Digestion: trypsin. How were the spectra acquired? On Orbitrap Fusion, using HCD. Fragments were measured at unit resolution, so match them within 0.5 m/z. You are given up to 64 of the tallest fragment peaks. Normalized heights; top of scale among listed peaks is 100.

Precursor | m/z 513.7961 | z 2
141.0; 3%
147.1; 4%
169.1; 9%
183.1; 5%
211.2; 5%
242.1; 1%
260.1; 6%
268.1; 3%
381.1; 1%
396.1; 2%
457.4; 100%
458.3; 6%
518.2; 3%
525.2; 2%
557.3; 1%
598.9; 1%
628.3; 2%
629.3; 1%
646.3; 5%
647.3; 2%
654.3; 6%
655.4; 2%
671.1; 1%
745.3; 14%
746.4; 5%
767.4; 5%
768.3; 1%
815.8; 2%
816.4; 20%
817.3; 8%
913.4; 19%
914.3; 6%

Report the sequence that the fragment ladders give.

With m/z 513.7961 and charge 2+, the precursor has a neutral mass of 1025.578 Da.

y series | from C-terminus | start H2O + H+ (19.018):
y1 147.1: +128.1 = K/Q
y2 260.1: +113.0 = L/I
y4 518.2: +258.1 = a mass that would fit E + E
y5 646.3: +128.1 = K/Q
y6 745.3: +99.0 = V
y7 816.4: +71.1 = A
y8 913.4: +97.0 = P
MH+ - last y ion: 113.2 = L/I

The b ladder begins at 1.007 (a proton) and is read from the N-terminus:
b2 211.2: +210.2 = tentatively L/I + P, order unknown
b? 767.4: +556.2 = an unassigned stretch
Step from the last b ion to MH+ less water: 241.2 = tentatively K/Q + L/I, order unknown

Putting the steps together: LPAV(K/Q)<gap 258.1>L(K/Q). This is not a full sequence. I and L are not distinguished.

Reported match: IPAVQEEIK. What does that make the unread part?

EE weighs 258.085, for the gap of 258.1.
Total: 1025.576 Da calculated, 1025.578 Da from the precursor.

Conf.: very strong, 99%
Annotated peaks:
- y1, 147.1
- y2, 260.1
- y4, 518.2
- y5, 646.3
- y6, 745.3
- y7, 816.4
- y8, 913.4
- y8++, 457.4
- b2, 211.2
- b7, 767.4
- y2-H2O, 242.1
- y5-H2O, 628.3
- a2, 183.1
- y5 13C, 647.3
- y6 13C, 746.4
- b7 13C, 768.3
- y7 13C, 817.3
- y8 13C, 914.3